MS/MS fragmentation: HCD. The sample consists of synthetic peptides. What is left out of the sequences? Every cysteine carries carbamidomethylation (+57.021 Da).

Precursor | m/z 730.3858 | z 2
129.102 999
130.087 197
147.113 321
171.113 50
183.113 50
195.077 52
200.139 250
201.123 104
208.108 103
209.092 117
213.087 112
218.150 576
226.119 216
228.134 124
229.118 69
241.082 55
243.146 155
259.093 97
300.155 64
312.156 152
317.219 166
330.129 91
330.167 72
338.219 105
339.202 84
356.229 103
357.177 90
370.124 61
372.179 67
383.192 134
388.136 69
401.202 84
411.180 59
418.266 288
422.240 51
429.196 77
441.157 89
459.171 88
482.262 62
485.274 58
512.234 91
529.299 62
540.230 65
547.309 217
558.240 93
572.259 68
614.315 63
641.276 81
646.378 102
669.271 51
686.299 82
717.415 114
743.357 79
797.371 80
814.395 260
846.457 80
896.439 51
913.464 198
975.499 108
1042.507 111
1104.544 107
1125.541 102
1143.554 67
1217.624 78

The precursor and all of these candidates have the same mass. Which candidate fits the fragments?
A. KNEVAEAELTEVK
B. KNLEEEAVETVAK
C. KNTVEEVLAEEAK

B
Matched b and y ions per candidate: 3 for A, 21 for B and 4 for C.

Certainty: confident, 99%
Identified fragments: 129.10 y1-18, 130.09 y1-17, 147.11 y1, 171.11 internal AV, 200.14 y2-18, 201.12 y2-17, 218.15 y2, 226.12 b2-17, 228.13 internal NL, 229.12 internal VE, 241.08 internal EE-18, 243.15 b2, 259.09 internal EE, 300.16 internal EAV, 312.16 internal VET-18, 317.22 y3, 330.13 internal EEA, 330.17 internal VET, 338.22 b3-18, 339.20 b3-17, 356.23 b3, 357.18 internal NLE, 370.12 internal EEE-18, 372.18 b6^2, 388.14 internal EEE, 401.20 internal AVET, 418.27 y4, 429.20 internal EEAV, 459.17 internal EEEA, 485.27 b4, 529.30 y5-18, 547.31 y5, 614.32 b5, 646.38 y6, 717.42 y7, 743.36 b6, 797.37 b7-17, 814.40 b7, 846.46 y8, 896.44 b8-17, 913.46 b8, 975.50 y9, 1042.51 b9, 1104.54 y10, 1125.54 b10-18, 1143.55 b10, 1217.62 y11